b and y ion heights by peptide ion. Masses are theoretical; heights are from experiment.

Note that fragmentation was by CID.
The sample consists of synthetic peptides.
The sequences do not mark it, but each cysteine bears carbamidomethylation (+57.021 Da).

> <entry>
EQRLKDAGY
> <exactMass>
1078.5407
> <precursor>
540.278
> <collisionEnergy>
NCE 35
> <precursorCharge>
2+
M/Z, rel. int. [%], Ion
182.081, 4, y1
258.108, 1, b2
310.140, 5, y3
385.711, 11, b6 2+
411.727, 100, y7 2+
449.741, 52, b8 2+
475.756, 60, y8 2+
770.416, 7, b6
822.447, 4, y7
898.474, 3, b8

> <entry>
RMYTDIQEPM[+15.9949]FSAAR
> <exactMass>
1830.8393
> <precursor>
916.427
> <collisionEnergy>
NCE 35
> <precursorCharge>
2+
M/Z, rel. int. [%], Ion
288.149, 2, b2
317.193, 1, y3
404.225, 2, y4
451.212, 2, b3
462.716, 2, y8 2+
526.745, 8, y9 2+
551.294, 2, y5
552.260, 6, b4
583.287, 2, y10 2+
641.284, 2, b10 2+
667.287, 100, b5
691.324, 1, y12 2+
698.329, 3, y6
714.818, 4, b11 2+
758.334, 1, b12 2+
772.856, 2, y13 2+
780.371, 12, b6
793.853, 2, b13 2+
795.382, 25, y7
829.371, 5, b14 2+
838.376, 3, y14 2+
908.429, 42, b7
924.424, 2, y8
1037.472, 54, b8
1052.483, 3, y9
1165.567, 66, y10
1280.594, 2, y11
1281.560, 2, b10
1428.629, 2, b11
1544.705, 2, y13
1586.698, 1, b13
1657.735, 3, b14
1675.745, 2, y14

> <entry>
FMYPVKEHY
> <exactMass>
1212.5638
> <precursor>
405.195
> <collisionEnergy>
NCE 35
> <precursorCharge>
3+
M/Z, rel. int. [%], Ion
182.081, 5, y1
279.116, 8, b2
386.703, 19, y6 2+
442.180, 1, b3
468.235, 100, y7 2+
516.752, 10, b8 2+
533.755, 41, y8 2+
539.232, 1, b4
576.278, 3, y4
675.346, 1, y5
772.399, 7, y6

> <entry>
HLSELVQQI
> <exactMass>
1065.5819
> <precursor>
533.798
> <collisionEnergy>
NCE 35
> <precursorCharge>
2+
M/Z, rel. int. [%], Ion
260.160, 21, y2
338.182, 1, b3
340.192, 19, b6 2+
388.219, 35, y3
404.222, 34, b7 2+
467.225, 6, b4
468.251, 87, b8 2+
487.287, 9, y4
580.309, 24, b5
600.372, 3, y5
679.377, 100, b6
807.436, 55, b7
935.495, 16, b8

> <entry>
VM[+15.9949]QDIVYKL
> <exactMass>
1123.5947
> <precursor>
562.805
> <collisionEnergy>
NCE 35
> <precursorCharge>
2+
M/Z, rel. int. [%], Ion
247.111, 29, b2
260.197, 41, y2
318.210, 3, y5 2+
375.170, 11, b3
375.723, 3, y6 2+
423.260, 67, y3
439.753, 7, y7 2+
490.197, 15, b4
497.257, 66, b8 2+
513.270, 51, y8 2+
522.329, 46, y4
603.281, 33, b5
635.413, 15, y5
702.349, 54, b6
750.440, 20, y6
865.412, 73, b7
878.498, 100, y7
993.507, 9, b8
1025.534, 5, y8

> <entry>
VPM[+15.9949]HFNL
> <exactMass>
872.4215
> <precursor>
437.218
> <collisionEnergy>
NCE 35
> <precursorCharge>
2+
M/Z, rel. int. [%], Ion
132.102, 9, y1
197.128, 5, b2
246.145, 8, y2
314.649, 2, b5 2+
339.157, 2, y5 2+
344.164, 2, b3
371.671, 70, b6 2+
387.684, 100, y6 2+
393.213, 13, y3
481.223, 7, b4
530.272, 3, y4
628.291, 13, b5
677.308, 10, y5
742.334, 17, b6
774.360, 21, y6

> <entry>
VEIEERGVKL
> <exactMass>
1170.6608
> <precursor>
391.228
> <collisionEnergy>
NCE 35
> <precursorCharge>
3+
M/Z, rel. int. [%], Ion
229.118, 16, b2
342.202, 2, b3
351.219, 7, y6 2+
407.209, 3, b7 2+
416.287, 8, y4
471.245, 1, b4
472.282, 100, y8 2+
536.803, 28, y9 2+

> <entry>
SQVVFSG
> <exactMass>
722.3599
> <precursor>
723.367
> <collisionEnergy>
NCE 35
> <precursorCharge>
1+
M/Z, rel. int. [%], Ion
216.098, 7, b2
310.140, 4, y3
315.166, 33, b3
409.208, 13, y4
414.235, 56, b4
508.277, 10, y5
561.303, 100, b5
648.335, 89, b6

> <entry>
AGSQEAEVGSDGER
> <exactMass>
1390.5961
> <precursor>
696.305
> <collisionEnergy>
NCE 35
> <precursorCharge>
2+
M/Z, rel. int. [%], Ion
216.098, 1, b3
344.156, 2, b4
361.183, 11, y3
473.199, 9, b5
476.210, 8, y4
544.236, 7, b6
563.242, 17, y5
588.760, 5, y11 2+
620.263, 100, y6
632.276, 7, y12 2+
673.279, 16, b7
719.332, 49, y7
772.347, 32, b8
829.369, 7, b9
848.374, 35, y8
916.401, 3, b10
919.412, 39, y9
1031.428, 7, b11
1048.454, 17, y10
1217.492, 3, b13

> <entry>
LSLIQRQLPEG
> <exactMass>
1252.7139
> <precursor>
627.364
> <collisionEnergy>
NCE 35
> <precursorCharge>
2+
M/Z, rel. int. [%], Ion
302.135, 47, y3
314.207, 1, b3
415.219, 4, y4
427.292, 2, b4
470.764, 1, y8 2+
476.801, 3, b8 2+
525.327, 5, b9 2+
527.306, 3, y9 2+
555.350, 3, b5
570.822, 2, y10 2+
589.848, 17, b10 2+
699.378, 5, y6
711.451, 2, b6
827.437, 9, y7
839.510, 7, b7
940.521, 4, y8
952.594, 100, b8

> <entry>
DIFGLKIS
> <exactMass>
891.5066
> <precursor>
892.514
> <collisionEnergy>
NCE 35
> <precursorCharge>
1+
M/Z, rel. int. [%], Ion
347.229, 5, y3
376.187, 2, b3
433.208, 22, b4
517.334, 2, y5
546.292, 28, b5
664.403, 11, y6
674.387, 16, b6
777.487, 6, y7
787.471, 100, b7